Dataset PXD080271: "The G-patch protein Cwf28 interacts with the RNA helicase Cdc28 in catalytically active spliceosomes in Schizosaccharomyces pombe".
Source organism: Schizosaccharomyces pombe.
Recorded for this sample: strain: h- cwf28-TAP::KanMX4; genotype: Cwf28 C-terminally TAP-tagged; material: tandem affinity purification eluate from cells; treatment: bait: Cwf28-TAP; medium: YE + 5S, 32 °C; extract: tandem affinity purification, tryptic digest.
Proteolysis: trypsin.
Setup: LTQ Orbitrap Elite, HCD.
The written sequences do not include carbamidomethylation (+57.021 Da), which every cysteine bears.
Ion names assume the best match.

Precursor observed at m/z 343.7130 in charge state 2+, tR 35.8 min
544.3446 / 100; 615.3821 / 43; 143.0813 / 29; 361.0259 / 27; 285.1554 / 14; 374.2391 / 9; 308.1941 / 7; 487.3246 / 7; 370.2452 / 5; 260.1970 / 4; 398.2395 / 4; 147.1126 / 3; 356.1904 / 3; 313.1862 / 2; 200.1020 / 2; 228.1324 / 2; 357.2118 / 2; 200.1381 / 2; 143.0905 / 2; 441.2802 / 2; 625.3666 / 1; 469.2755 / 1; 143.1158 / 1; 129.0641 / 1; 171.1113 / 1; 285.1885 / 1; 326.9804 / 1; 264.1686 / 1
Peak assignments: 147.1126 y1, 260.1970 y2, 374.2391 y3, 487.3246 y4, 544.3446 y5, 615.3821 y6, 308.1941 y6^2, 143.0813 b2, 200.1020 b3, 313.1862 b4, 357.2118 y3-NH3, 129.0641 int(AG), 143.1158 int(GI-CO), 171.1113 int(GI), 200.1381 int(IN-CO), 228.1324 int(IN), 285.1554 int(GIN), 356.1904 int(AGIN), 398.2395 int(GINI)
Match: AAGINIK
P(correct): 0.99
Modified residues: none
Monoisotopic mass: 685.4123 Da
Precursor mass error: -1.2 ppm
Explained intensity: 85%
Backbone bonds with an ion: 6 of 6
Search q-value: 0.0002
From protein: Pre-mRNA-splicing factor cdc5 (cdc5, P39964)
Protein positions: 204-210
Species: Schizosaccharomyces pombe